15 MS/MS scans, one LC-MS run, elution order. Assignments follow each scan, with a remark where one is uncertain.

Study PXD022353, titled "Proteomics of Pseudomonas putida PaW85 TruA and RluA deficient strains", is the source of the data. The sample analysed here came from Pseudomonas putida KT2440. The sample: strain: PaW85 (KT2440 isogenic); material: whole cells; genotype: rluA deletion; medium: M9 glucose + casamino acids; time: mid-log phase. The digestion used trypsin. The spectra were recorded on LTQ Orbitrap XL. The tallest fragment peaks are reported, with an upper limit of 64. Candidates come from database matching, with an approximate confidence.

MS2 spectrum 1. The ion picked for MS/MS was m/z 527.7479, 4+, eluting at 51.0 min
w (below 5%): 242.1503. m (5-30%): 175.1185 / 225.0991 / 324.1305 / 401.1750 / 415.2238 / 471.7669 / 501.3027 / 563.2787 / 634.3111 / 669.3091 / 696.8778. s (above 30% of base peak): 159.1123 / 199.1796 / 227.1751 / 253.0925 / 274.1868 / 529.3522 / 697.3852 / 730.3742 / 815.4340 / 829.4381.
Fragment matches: 175.1185 = y1 +R | 274.1868 = y2 +V | 563.2787 = y5 +SSD | 634.3111 = y6 +A | 253.0925 = b2 +DH | 324.1305 = b3 +A | 669.3091 = b13++ | 225.0991 = a2
Leading candidate: DHAGGDESDVRVVHASSDVR, 90%
Modifications: none | Calculated mass: 2106.9679 Da | Explained intensity: 38% | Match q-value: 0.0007

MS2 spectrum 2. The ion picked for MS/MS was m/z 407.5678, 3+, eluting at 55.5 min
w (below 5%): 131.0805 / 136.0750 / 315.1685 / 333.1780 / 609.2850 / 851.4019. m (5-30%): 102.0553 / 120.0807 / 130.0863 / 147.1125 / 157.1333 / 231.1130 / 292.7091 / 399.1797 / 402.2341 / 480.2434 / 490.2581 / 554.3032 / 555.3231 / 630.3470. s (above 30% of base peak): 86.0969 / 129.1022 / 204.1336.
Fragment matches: 147.1125 = y1 +K | 204.1336 = y2 +G | 333.1780 = y3 +E | 480.2434 = y4 +F | 609.2850 = y5 +E | 490.2581 = y8++ +KEL | 554.3032 = y9++ +K | 129.1022 = y1-H2O | 130.0863 = y1-NH3 | 315.1685 = y3-H2O | 86.0969 = imm(L/I) | 102.0553 = imm(E) | 120.0807 = imm(F)
Leading candidate: LKKELEFEGK, 99%
Modifications: none | Calculated mass: 1219.6812 Da | Explained intensity: 77% | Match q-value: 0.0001

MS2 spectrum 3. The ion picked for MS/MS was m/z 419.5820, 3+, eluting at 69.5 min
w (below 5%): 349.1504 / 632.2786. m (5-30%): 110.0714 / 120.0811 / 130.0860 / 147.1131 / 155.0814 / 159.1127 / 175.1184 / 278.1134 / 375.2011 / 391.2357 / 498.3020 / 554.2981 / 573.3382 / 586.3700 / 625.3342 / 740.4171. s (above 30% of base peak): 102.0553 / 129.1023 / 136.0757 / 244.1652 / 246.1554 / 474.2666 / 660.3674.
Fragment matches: 175.1184 = y1 +R | 246.1554 = y2 +A | 375.2011 = y3 +E | 474.2666 = y4 +V | 573.3382 = y5 +V | 660.3674 = y6 +S | 498.3020 = b5 | 102.0553 = imm(E)
Leading candidate: KLGAQVSVVEAR, 99%
Modifications: none | Calculated mass: 1255.7248 Da | Explained intensity: 43% | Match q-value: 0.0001

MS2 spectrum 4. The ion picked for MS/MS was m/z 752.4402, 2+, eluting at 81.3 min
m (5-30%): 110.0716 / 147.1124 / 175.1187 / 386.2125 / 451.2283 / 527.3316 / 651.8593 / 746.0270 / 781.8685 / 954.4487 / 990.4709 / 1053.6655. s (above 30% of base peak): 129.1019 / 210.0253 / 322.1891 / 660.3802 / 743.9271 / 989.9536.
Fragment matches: 175.1187 = y1 +R | 386.2125 = y3 +PN | 1053.6655 = y9 | 527.3316 = y9++ | 660.3802 = y11++ +HE | 322.1891 = b3 +LAH | 451.2283 = b4 +E | 651.8593 = y11-NH3++ | 743.9271 = precursor-NH3++ | 110.0716 = imm(H)
Leading candidate: LAHESVVLLRPNR, 90%
Modifications: none | Calculated mass: 1502.8681 Da | Explained intensity: 56% | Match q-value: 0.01

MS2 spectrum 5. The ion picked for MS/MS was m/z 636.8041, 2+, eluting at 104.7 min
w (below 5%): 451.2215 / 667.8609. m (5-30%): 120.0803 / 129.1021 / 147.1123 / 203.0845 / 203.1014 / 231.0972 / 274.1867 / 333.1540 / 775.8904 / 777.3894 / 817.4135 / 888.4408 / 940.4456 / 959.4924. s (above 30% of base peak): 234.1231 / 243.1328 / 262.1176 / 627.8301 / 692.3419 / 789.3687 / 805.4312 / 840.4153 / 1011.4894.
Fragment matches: 147.1123 = y1 +K | 777.3894 = y7 | 940.4456 = y8 +Y | 1011.4894 = y9 +A | 262.1176 = b2 +NF | 333.1540 = b3 +A | 129.1021 = y1-H2O | 234.1231 = a2 | 120.0803 = imm(F)
Leading candidate: NFAYQNMGTVK, 90%
Modifications: none | Calculated mass: 1271.5969 Da | Explained intensity: 40% | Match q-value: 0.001

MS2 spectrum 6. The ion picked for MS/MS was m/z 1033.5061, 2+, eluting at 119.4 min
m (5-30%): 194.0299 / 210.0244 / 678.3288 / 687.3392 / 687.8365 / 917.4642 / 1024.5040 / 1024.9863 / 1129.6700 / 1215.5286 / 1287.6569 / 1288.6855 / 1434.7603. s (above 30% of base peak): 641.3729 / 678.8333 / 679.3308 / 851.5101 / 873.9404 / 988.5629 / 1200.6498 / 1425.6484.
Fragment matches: 641.3729 = y5 | 851.5101 = y7 +PI | 988.5629 = y8 +H | 1200.6498 = y10 +PD | 1287.6569 = y11 +S | 1434.7603 = y12 +F | 873.9404 = y15++ +PSQ | 917.4642 = y16++ +S | 1215.5286 = b11 | 1425.6484 = b13 +PI | 1024.5040 = precursor-H2O++ | 1024.9863 = precursor-NH3++
Leading candidate: MTSPSQFSPDHPIPIQQR, 90%
Modifications: none | Calculated mass: 2065.0051 Da | Explained intensity: 64% | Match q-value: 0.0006

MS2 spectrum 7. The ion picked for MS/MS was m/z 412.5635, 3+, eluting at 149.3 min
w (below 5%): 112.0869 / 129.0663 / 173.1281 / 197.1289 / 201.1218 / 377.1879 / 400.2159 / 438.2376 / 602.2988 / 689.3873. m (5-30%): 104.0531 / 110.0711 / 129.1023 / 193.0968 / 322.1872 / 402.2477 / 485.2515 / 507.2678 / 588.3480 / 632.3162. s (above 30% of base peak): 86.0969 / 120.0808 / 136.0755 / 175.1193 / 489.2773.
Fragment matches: 175.1193 = y1 +R | 402.2477 = y3 +NL | 489.2773 = y4 +S | 588.3480 = y5 +V | 689.3873 = y6 +T | 129.0663 = b2 +AG | 400.2159 = b5 +LTG | 438.2376 = y8-H2O++ | 173.1281 = TV-CO internal | 201.1218 = TV internal | 86.0969 = imm(L/I) | 112.0869 = imm(R-NH3) | 120.0808 = imm(F)
Leading candidate: AGLTGFTVSNLR, 99%
Modifications: none | Calculated mass: 1234.6670 Da | Explained intensity: 65% | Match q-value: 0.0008

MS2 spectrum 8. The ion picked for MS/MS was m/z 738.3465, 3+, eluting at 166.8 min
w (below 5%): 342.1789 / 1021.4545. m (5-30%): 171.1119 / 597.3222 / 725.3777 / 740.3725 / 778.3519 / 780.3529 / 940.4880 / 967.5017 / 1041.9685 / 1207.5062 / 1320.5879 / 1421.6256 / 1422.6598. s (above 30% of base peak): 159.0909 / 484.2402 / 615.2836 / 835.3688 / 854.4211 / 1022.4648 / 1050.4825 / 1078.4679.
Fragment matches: 615.2836 = y4 | 778.3519 = y5 +Y | 835.3688 = y6 +G | 1021.4545 = y7 +W | 1078.4679 = y8 +G | 1207.5062 = y9 +E | 1320.5879 = y10 +L | 1421.6256 = y11 +T | 1050.4825 = y18++ | 171.1119 = b2 +LG | 342.1789 = b4 +GN | 1041.9685 = y18-NH3++ | 159.0909 = imm(W)
Leading candidate: LGGNLEAHTLEGWGYNYYR, 90%
Modifications: none | Calculated mass: 2212.0338 Da | Explained intensity: 61% | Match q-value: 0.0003

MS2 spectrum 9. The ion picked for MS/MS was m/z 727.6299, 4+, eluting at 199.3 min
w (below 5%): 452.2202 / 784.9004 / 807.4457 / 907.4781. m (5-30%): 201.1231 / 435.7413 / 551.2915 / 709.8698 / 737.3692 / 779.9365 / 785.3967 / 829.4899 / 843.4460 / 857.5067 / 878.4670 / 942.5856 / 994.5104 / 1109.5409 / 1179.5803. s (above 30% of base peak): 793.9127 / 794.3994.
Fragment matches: 452.2202 = y3 +NYR | 551.2915 = y4 +V | 737.3692 = y5 +W | 794.3994 = y6 +G | 907.4781 = y7 +L | 994.5104 = y8 +S | 1109.5409 = y9 +D | 709.8698 = b13++ | 793.9127 = b15++ +PA | 843.4460 = b16++ +V | 784.9004 = b15-H2O++ | 785.3967 = b15-NH3++ | 201.1231 = SL internal
Leading candidate: ALIDKAHQLTPDDPAVLDSLGWVNYR, 90%
Modifications: none | Calculated mass: 2906.4927 Da | Explained intensity: 78% | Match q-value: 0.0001

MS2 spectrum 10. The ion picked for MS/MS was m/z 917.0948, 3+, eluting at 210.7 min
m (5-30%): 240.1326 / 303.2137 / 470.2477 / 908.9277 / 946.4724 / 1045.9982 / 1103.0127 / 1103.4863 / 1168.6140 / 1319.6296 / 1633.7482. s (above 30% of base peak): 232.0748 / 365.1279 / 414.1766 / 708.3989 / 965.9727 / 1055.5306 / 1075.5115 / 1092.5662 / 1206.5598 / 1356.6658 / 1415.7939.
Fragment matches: 470.2477 = y4 | 946.4724 = y8 | 1075.5115 = y9 +E | 1206.5598 = y10 +M | 1319.6296 = y11 +L | 1633.7482 = y14 +NAE | 965.9727 = y17++ +PSL | 1045.9982 = y18++ +C[+57.0215] | 1103.0127 = y19++ +N | 232.0748 = b2 +AC[+57.0215] | 908.9277 = y16-NH3++ | 414.1766 = b4-H2O
Leading candidate: AC[+57.0215]VTINC[+57.0215]PSLNAELMESELFGHTR, 90%
Modifications: carbamidomethylation on C2 and carbamidomethylation on C7 | Calculated mass: 2748.2670 Da | Explained intensity: 59% | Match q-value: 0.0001

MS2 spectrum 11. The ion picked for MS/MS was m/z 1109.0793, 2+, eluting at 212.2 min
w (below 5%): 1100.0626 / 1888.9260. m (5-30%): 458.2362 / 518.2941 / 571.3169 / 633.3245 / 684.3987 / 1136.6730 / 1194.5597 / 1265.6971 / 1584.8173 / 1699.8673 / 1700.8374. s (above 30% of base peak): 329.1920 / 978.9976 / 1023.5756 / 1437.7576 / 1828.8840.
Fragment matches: 329.1920 = y3 +PGR | 458.2362 = y4 +E | 571.3169 = y5 +L | 684.3987 = y6 +I | 1023.5756 = y9 +PEI | 1136.6730 = y10 +L | 1265.6971 = y11 +E | 1437.7576 = y13 +GD | 1584.8173 = y14 +F | 1699.8673 = y15 +D | 1828.8840 = y16 +E | 978.9976 = y17++ +K | 518.2941 = b4 | 633.3245 = b5 +D | 1194.5597 = b10 | 1888.9260 = b16 | 1100.0626 = precursor-H2O++
Leading candidate: FLKEDFGDELPEIILEPGR, 99%
Modifications: none | Calculated mass: 2216.1365 Da | Explained intensity: 97% | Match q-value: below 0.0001

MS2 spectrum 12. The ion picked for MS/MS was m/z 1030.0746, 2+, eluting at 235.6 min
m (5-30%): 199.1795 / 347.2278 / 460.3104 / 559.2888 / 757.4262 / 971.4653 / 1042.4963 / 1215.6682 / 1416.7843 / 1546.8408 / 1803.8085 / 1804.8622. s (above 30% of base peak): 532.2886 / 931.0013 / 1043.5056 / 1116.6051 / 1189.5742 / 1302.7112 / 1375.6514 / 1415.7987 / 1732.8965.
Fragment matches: 347.2278 = y3 +SIK | 460.3104 = y4 +L | 1116.6051 = y10 | 1215.6682 = y11 +V | 1302.7112 = y12 +S | 1415.7987 = y13 +L | 1546.8408 = y14 +M | 1732.8965 = y16 +GE | 931.0013 = y17++ +K | 757.4262 = b7
Leading candidate: VVKGEMLSVADVEEILSIK, 99%
Modifications: none | Calculated mass: 2058.1282 Da | Explained intensity: 50% | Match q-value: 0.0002

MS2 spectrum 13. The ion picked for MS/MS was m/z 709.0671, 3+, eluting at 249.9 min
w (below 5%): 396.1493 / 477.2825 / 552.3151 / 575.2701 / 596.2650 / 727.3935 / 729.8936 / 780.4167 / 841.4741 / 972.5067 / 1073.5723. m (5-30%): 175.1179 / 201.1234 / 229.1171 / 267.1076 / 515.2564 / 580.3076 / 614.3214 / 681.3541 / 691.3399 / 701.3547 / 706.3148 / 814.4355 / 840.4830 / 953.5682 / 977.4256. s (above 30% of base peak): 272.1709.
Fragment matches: 175.1179 = y1 +R | 272.1709 = y2 +P | 515.2564 = y4 +QD | 614.3214 = y5 +V | 701.3547 = y6 +S | 814.4355 = y7 +L | 972.5067 = y9 +SA | 1073.5723 = y10 +T | 727.3935 = b7 | 840.4830 = b8 +L | 953.5682 = b9 +I | 201.1234 = SL internal | 229.1171 = EV internal
Leading candidate: LGSLQEVLIVTSALSVQDPR, 99%
Modifications: none | Calculated mass: 2124.1790 Da | Explained intensity: 73% | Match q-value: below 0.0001

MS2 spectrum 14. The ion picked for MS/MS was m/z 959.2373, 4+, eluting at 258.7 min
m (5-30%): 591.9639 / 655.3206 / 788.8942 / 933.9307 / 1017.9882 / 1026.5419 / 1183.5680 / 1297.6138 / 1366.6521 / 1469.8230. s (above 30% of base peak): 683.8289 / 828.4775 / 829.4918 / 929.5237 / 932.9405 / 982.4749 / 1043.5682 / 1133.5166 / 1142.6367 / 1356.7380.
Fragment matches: 828.4775 = y8 | 929.5237 = y9 +T | 1043.5682 = y10 +N | 1142.6367 = y11 +V | 1356.7380 = y13 +DV | 1469.8230 = y14 +L | 1366.6521 = b14 | 683.8289 = b14++ | 788.8942 = b16++ +PL | 932.9405 = b19++ +GC[+57.0215]A | 982.4749 = b20++ +V | 655.3206 = b20+++ | 1017.9882 = b21++ +A | 1133.5166 = b23++ +C[+57.0215]A | 1026.5419 = y10-NH3
Leading candidate: HLAVGTHGTTYGGNPLGC[+57.0215]AVAC[+57.0215]AVLDVVNTPETLAGIK, 90%
Modifications: carbamidomethylation on C18 and carbamidomethylation on C22 | Calculated mass: 3832.9240 Da | Explained intensity: 87% | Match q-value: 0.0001

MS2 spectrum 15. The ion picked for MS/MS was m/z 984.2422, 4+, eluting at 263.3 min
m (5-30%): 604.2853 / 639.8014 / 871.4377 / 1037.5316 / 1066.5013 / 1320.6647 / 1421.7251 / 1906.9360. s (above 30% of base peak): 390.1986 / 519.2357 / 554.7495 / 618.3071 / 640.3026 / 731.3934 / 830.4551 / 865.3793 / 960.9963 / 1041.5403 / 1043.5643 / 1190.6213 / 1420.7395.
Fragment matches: 390.1986 = y4 | 519.2357 = y5 +E | 618.3071 = y6 +V | 731.3934 = y7 +L | 830.4551 = y8 +V | 1043.5643 = y10 +NV | 1190.6213 = y11 +F | 1420.7395 = y13 +TE | 865.3793 = b8
Leading candidate: AMEETFGVTAAVAAAGPAAAAAVVEEQTEFNVVLVEAGDK, 60%